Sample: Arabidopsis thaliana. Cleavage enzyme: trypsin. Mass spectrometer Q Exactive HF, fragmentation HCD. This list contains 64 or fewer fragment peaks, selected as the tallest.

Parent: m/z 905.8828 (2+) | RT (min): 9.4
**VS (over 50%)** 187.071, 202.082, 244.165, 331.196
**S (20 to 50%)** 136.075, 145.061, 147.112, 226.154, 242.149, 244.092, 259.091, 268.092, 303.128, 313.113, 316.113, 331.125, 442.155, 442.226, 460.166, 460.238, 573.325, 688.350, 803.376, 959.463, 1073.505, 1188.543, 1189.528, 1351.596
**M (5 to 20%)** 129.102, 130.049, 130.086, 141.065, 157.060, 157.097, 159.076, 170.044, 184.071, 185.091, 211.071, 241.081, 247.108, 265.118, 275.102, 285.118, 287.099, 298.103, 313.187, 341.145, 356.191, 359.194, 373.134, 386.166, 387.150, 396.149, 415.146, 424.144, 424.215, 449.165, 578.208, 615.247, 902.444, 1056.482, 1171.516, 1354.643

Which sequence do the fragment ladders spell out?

The uncharged mass of the precursor at m/z 905.8828 (2+) is 1809.751 Da.

y ions: C-terminus first, starting mass water plus a proton (19.018):
y1 147.112: +128.094 = K
y2 244.165: +97.053 = P
y3 331.196: +87.031 = S
y4 460.238: +129.042 = E
y5 573.325: +113.087 = L/I
y6 688.350: +115.025 = D
y7 803.376: +115.026 = D
y8 902.444: +99.068 = V
y9 959.463: +57.019 = G
y10 1073.505: +114.042 = N
y11 1188.543: +115.038 = D
y12 1351.596: +163.053 = Y
MH+ minus the last y ion: 459.16 = residues not identified by this step

With a proton (1.007) as the starting point, the b ladder from the N-terminus reads:
b2 145.061: +144.054 = tentatively G + S, order unknown
b3 202.082: +57.021 = G
b4 331.125: +129.043 = E
b5 460.166: +129.041 = E

The steps fix <144.054>GEEYDNGVDDLESPK, where a mass stands for residues that they leave open. Any L could be I.

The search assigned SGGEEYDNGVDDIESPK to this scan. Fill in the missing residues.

144.054 = SG (calculated 144.053)
Calculated mass 1809.754 Da; observed 1809.751 Da.

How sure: 0.99
Ion assignments: 129.102 = y1-H2O | 130.086 = y1-NH3 | 136.075 = Y immonium | 145.061 = b2 | 147.112 = y1 | 157.097 = int(GV) | 159.076 = int(GE-CO) | 184.071 = b3-H2O | 185.091 = int(SP) | 187.071 = int(GE) | 202.082 = b3 | 226.154 = y2-H2O | 241.081 = int(EE-H2O) | 244.092 = int(GGE) | 244.165 = y2 | 259.091 = int(EE) | 287.099 = int(DNG) | 298.103 = int(GEE-H2O) | 303.128 = a4 | 313.113 = b4-H2O | 313.187 = y3-H2O | 316.113 = int(GEE) | 331.125 = b4 | 331.196 = y3 | 373.134 = int(GGEE) | 386.166 = int(DNGV) | 387.150 = int(GVDD) | 442.155 = b5-H2O | 442.226 = y4-H2O | 460.166 = b5 | 460.238 = y4 | 573.325 = y5 | 688.350 = y6 | 803.376 = y7 | 902.444 = y8 | 959.463 = y9 | 1056.482 = y10-NH3 | 1073.505 = y10 | 1171.516 = y11-NH3 | 1188.543 = y11 | 1351.596 = y12